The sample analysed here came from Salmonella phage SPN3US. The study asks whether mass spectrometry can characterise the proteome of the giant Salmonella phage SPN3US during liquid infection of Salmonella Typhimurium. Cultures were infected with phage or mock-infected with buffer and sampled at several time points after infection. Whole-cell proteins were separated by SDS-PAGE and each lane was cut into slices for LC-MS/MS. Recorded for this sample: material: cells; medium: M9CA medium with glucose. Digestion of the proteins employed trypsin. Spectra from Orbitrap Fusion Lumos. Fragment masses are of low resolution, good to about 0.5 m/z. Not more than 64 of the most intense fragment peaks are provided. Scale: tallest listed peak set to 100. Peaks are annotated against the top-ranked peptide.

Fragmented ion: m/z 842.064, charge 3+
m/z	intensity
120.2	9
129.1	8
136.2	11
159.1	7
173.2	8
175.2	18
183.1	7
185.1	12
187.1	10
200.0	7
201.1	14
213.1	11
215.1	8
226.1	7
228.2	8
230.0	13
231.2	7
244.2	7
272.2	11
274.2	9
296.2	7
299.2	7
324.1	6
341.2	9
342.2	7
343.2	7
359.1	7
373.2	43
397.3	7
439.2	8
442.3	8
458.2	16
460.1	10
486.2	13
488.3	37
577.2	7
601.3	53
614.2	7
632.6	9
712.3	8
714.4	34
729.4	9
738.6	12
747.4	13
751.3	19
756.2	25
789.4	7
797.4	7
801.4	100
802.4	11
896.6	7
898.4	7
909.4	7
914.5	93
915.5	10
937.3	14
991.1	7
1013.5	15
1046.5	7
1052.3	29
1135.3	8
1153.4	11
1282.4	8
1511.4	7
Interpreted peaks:
ion	m/z
imm(W)	159.1
y1	175.2
y3++ or b3++	187.1
y2	274.2
y3	373.2
a4	458.2
b4	486.2
y4	488.3
b9++	577.2
y5	601.3
b5	614.2
y6	714.4
b12-H2O++	747.4
b6	751.3
b12++	756.2
y7	801.4
y7 isotope	802.4
y8-H2O	896.6
a7	909.4
y8	914.5
y8 isotope	915.5
b7	937.3
y9	1013.5
b8	1052.3
b9	1153.4
b10	1282.4
b12	1511.4
Possible sequences:
* C(cam)DN(-nh3)LQHWDTENDVLSLLDVVR - 0.55
* C(cam)DNLQ(-nh3)HWDTENDVLSLLDVVR - 0.15